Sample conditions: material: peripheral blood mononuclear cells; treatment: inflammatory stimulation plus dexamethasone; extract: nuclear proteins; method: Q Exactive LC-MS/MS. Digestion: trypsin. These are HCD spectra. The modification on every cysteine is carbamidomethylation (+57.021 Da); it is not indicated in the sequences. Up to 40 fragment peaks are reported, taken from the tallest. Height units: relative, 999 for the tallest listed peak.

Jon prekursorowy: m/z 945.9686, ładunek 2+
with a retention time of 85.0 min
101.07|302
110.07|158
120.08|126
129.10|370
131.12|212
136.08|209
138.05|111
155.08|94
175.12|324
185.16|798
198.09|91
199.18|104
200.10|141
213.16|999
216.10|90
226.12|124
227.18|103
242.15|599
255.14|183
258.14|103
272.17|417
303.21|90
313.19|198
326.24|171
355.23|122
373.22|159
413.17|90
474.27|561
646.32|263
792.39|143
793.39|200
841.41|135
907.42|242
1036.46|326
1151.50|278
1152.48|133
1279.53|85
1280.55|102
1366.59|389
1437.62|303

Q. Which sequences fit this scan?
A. VLLQASQDENFGN[Deamidated]TTPR
Probability correct: 0.98

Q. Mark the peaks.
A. 101.07 [Imm-Q], 120.08 [Imm-F], 175.12 [y1], 185.16 [a2], 198.09 [internal SQ-H2O], 199.18 [internal LL-CO], 200.10 [internal QA], 213.16 [b2], 216.10 [internal SQ], 227.18 [internal LL], 242.15 [internal LQ], 255.14 [y2-NH3], 272.17 [y2], 313.19 [internal LQA], 326.24 [b3], 355.23 [internal LLQ], 373.22 [y3], 474.27 [y4], 646.32 [y6], 793.39 [y7], 907.42 [y8], 1036.46 [y9], 1151.50 [y10], 1366.59 [y12], 1437.62 [y13]